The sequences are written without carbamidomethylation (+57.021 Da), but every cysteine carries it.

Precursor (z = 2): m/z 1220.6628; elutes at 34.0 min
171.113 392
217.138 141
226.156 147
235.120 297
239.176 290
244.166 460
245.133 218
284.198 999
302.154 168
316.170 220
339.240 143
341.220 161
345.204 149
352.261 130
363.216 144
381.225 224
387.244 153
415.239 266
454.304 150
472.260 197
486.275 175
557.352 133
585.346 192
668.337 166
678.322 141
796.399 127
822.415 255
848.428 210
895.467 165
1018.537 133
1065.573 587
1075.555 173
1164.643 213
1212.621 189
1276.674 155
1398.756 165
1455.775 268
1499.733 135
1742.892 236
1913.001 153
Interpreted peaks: 244.166 -> y2 +PK; 381.225 -> y3 +H; 668.337 -> y6 +ASE; 796.399 -> y7 +Q; 895.467 -> y8 +V; 1065.573 -> y10 +GL; 1164.643 -> y11 +V; 1398.756 -> y13 +PH; 1455.775 -> y14 +G; 1742.892 -> y17 +GTE; 1913.001 -> y19 +GI; 171.113 -> b2 +VA; 284.198 -> b3 +L; 415.239 -> b4 +M; 585.346 -> b6 +LG; 1276.674 -> b13; 226.156 -> y2-H2O; 363.216 -> y3-H2O; 387.244 -> a4; 557.352 -> a6; 217.138 -> int LM-CO; 235.120 -> int PH; 245.133 -> int LM; 302.154 -> int MLG; 316.170 -> int ALM; 341.220 -> int LVQ
Call: VALMLGIGTEGPHVGLVQASEHPK
Confidence in the match: near certain, 99%
Close rivals: none
Modifications: none
Elemental formula: C108H178N30O32S
Mass error: +6.8 ppm
Share of listed intensity explained: 73%
Bond coverage: 15 of 23
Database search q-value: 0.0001
Protein: Cochlin (COCH, P84552)
Neutral mass: 2439.311 Da

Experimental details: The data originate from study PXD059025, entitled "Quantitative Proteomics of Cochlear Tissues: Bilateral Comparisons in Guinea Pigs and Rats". The study covers Rattus norvegicus and Cavia porcellus. Experimental condition: run type: fraction series; material: cochlea (whole tissue); health: healthy; extract: SDS-PAGE in-gel trypsin digest; fraction: gel slice 4. Enzyme used for proteolysis: trypsin. For these measurements the instrument was Q Exactive and fragmentation was done by HCD.